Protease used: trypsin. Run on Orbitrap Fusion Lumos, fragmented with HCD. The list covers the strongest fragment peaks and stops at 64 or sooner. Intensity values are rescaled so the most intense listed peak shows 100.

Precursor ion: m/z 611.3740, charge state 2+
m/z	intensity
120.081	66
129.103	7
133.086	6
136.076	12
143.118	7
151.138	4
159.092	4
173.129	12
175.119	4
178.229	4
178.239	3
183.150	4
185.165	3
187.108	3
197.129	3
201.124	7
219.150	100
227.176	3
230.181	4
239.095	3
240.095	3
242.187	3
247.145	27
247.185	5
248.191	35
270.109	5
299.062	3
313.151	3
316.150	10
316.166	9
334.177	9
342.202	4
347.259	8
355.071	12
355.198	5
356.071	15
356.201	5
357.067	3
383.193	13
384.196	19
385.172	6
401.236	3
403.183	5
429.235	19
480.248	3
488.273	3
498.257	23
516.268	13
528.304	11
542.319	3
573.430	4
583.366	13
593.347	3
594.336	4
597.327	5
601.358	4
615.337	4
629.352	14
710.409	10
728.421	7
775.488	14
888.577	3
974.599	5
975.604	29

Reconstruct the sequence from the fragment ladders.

The neutral mass calculated from the precursor m/z 611.3740 and charge 2+ is 1220.733 Da.

The y ladder begins at 19.018 (water plus a proton) and is read from the C-terminus:
y1 151.138: +132.120 = K(+4.03)
y2 248.191: +97.053 = P
y3 347.259: +99.068 = V
y5 573.430: +226.171 = maybe L/I + L/I
y7 775.488: +202.058 = a mass that would fit A + M, or D + S
y8 888.577: +113.089 = L/I
y9 975.604: +87.027 = S
Intact peptide (MH+) less the final y ion: 246.14 = a mass that would fit F + V

With a proton (1.007) as the starting point, the b ladder from the N-terminus reads:
b2 247.145: +246.138 = a mass that would fit F + V
b3 334.177: +87.032 = S

Result: <246.138>SL<202.058><226.171>VPK(+4), incomplete where a mass is shown. L is written for L/I.

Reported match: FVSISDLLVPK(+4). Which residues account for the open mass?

Gap 246.138 -> FV (246.137)
Gap 202.058 -> SD (202.059)
Gap 226.171 -> LL (226.168)
The peptide's calculated mass is 1220.732 Da.

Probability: 99%
Peak identities:
- a2, 219.150
- immonium F, 120.081
- y2, 248.191
- y9, 975.604
- b2, 247.145
- ISDL internal, 429.235
- y7, 775.488
- SI-CO internal, 173.129
- ISD internal, 316.150
- b3, 334.177
- b3-H2O, 316.166
- y3, 347.259
- SI internal, 201.124
- SISD internal, 403.183
- DLL internal, 342.202
- y2-H2O, 230.181
- y1, 151.138
- y5, 573.430
- y8, 888.577
- LL internal, 227.176
- VS internal, 187.108
- VP internal, 197.129